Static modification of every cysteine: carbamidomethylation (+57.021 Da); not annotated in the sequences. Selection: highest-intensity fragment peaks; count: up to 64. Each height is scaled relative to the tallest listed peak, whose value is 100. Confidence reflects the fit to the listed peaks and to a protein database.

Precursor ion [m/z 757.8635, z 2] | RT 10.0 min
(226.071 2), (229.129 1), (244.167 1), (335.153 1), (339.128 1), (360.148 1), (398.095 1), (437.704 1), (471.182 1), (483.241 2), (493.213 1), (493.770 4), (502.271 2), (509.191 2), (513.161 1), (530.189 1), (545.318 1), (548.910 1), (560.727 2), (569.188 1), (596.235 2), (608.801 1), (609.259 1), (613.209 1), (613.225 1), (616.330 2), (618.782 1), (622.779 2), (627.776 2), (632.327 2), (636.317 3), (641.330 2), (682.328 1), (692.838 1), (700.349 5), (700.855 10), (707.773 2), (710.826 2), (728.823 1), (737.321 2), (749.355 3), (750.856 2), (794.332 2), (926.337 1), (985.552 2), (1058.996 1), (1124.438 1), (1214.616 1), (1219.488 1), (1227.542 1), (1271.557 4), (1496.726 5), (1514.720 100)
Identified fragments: 244.167 [y2], 513.161 [b5-NH3], 530.189 [b5], 613.225 [b6-H2O], 627.776 [b13-NH3^2+], 636.317 [y13^2+], 700.349 [y14^2+], 749.355 [p-NH3^2+], 985.552 [y10], 1214.616 [y12], 1271.557 [b13], 1514.720 [p]
Candidate: DQGNDTPSRGSGVPK
ID confidence: probable, 90%
Next best: n/a
Modified residues: none
Chemical formula: C60H99N21O25
Calculated mass: 1513.7121 Da
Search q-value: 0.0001
Source protein: ATP-dependent zinc metalloprotease FtsH (ftsH, Q57BI9)
Position in protein: 605-619
Neutral mass: 1513.712 Da
Residues whose order the peaks leave open: N4-D5, T6-V13, P14-K15

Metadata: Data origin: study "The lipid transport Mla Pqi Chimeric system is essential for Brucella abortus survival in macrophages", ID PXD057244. The sample derives from Brucella abortus. Recorded for this sample: material: cell lysate; extract: Strep-tag affinity pull-down of MpcA (MagStrep XT beads). The protease used was trypsin. Instrument | timsTOF Pro.